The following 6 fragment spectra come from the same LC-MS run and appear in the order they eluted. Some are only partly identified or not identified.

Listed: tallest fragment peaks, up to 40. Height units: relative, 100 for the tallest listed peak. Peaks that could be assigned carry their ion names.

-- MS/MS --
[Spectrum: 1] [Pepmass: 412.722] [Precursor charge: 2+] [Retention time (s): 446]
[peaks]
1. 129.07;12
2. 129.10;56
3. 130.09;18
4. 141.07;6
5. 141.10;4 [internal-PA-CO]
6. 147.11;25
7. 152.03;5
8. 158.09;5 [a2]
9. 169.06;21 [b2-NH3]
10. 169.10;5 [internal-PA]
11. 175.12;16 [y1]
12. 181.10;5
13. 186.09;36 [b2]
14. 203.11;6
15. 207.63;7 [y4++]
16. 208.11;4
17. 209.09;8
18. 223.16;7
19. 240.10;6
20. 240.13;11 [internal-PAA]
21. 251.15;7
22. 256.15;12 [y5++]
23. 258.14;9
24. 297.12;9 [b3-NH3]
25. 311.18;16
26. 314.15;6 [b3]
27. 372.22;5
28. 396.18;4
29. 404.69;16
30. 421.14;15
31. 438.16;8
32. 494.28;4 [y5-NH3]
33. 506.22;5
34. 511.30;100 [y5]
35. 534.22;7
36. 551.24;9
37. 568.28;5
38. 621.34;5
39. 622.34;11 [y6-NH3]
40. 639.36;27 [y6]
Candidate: GQQPPAAR
Match confidence: fair, 75%

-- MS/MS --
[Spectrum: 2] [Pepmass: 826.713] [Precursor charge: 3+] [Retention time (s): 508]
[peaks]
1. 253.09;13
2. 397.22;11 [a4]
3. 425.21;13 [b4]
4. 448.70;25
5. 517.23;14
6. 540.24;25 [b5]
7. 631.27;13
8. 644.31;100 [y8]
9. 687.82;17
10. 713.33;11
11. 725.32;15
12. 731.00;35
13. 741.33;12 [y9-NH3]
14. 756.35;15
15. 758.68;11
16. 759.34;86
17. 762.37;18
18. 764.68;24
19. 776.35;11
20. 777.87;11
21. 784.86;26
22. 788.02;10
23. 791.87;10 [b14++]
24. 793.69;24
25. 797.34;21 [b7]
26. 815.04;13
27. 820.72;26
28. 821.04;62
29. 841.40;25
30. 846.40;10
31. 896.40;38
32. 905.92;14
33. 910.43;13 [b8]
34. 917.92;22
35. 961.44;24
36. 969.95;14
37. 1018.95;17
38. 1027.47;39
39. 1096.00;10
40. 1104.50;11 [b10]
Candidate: VSTHDQELGHLNNHHNGGPGGSGR picked at isotope +1
Match confidence: good, 85%
Formula: C100H153N39O36

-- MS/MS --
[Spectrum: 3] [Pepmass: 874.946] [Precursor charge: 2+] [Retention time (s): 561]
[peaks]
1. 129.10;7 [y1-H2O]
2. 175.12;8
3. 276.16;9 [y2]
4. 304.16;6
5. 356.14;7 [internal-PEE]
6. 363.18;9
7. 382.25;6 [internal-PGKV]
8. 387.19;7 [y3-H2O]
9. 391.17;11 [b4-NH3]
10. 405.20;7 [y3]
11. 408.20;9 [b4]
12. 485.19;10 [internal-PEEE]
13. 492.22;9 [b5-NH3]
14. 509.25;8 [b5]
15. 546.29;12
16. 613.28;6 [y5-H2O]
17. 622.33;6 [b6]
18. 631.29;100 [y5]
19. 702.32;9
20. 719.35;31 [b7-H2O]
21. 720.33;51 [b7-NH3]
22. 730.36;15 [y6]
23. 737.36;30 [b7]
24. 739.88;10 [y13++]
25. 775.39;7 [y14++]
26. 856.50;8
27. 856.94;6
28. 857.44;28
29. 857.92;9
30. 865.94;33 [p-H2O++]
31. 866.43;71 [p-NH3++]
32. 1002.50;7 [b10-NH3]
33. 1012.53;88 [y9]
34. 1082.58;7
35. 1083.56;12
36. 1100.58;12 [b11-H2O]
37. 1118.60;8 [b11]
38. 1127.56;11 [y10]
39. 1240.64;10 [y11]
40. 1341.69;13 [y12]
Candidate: QAAHTLDPGKVPEEEK
Match confidence: firm, 99%
Formula: C75H121N21O27

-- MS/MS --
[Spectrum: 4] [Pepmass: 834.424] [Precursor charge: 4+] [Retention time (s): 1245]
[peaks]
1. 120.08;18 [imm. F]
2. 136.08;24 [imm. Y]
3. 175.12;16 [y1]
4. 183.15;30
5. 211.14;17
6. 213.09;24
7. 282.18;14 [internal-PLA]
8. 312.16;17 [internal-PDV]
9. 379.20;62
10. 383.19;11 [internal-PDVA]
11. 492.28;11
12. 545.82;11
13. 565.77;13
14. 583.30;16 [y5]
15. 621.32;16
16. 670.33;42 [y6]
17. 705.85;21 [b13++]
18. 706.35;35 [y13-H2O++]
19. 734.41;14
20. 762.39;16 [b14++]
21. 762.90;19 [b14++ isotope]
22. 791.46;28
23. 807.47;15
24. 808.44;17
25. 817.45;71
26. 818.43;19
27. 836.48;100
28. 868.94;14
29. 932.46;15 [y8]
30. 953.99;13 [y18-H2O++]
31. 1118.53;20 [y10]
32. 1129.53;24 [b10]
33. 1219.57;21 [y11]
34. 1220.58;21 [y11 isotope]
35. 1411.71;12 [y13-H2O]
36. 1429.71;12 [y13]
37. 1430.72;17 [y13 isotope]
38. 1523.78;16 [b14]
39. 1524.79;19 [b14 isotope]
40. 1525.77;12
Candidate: TMTFHGHGFLPLALPDVAPITGEVYSGFGFR
Match confidence: good, 90%
Formula: C157H228N38O41S

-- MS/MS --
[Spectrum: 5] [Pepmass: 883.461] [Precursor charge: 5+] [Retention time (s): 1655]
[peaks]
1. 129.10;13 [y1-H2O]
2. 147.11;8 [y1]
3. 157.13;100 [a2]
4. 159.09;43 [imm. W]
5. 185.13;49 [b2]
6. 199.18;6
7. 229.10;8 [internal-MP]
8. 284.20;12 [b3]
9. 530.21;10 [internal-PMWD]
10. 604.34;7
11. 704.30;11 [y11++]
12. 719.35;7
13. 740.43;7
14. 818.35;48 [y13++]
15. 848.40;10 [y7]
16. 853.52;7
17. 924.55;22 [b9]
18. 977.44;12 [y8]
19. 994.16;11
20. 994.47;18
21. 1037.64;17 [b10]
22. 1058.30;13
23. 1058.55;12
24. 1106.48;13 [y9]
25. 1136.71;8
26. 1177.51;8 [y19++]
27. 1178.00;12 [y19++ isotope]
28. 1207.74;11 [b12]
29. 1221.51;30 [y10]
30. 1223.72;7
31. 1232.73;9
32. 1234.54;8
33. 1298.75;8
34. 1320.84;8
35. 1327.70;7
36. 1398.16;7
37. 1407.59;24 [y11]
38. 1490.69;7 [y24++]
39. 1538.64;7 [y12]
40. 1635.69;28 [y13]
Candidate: AIVDGNLKLILGLIWTLILHYSISMPMWDEEEDEEAKK
Match confidence: good, 90%
Formula: C202H318N46O60S2

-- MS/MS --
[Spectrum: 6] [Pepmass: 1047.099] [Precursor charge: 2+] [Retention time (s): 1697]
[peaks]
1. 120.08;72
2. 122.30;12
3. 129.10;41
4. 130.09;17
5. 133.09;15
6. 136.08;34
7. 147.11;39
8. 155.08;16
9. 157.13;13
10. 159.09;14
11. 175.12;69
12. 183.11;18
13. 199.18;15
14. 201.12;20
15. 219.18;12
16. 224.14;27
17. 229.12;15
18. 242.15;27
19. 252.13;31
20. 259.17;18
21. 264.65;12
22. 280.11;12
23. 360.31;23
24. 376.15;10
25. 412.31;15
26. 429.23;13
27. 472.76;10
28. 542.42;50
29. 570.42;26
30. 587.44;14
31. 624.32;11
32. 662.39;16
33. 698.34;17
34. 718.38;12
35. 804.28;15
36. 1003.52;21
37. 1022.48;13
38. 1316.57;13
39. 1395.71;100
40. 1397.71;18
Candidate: unknown

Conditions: Single run from the rat cardiomyoblast cell line H9c2, labelled GA. Sample conditions: strain: H9c2. The protease used was trypsin. How were the ions fragmented? By HCD.